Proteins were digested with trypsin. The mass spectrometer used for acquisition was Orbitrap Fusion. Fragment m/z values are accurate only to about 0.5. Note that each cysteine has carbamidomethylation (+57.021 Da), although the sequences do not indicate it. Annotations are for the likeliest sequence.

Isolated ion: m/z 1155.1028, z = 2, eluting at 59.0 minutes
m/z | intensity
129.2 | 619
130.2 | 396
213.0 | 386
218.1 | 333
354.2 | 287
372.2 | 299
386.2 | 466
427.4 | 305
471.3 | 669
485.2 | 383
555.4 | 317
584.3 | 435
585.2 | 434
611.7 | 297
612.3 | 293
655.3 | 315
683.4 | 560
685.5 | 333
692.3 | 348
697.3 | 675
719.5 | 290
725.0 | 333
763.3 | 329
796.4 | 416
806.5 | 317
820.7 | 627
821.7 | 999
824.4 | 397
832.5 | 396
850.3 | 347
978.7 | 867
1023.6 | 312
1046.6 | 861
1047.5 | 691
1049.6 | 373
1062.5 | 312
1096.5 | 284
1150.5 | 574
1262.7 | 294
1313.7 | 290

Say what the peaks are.
y2 at 218.1, y7 at 692.3, y9 at 850.3, y12 at 1049.6, y13 at 1150.5, b4 at 372.2, b5 at 471.3, b6 at 584.3, b7 at 683.4, b8 at 796.4, b22²⁺ at 1046.6, b4-H2O at 354.2, a7 at 655.3, y14 or b13-H2O at 1313.7

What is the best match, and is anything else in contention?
{"AGKDVLVLEAYTAGAGTTGNTTAK": "almost certain, 99%"}

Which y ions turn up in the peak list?
y2, y7, y9, y12 and y13.

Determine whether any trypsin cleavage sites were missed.
Count: 1. Location: after K3.

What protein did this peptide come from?
FAD dependent oxidoreductase (MSMEI_0621, I7FWQ6), residues 65 to 88.

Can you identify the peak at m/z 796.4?
At m/z 796.4 the ion is b8, which denotes the first 8 residues (AGKDVLVL), charge 1+.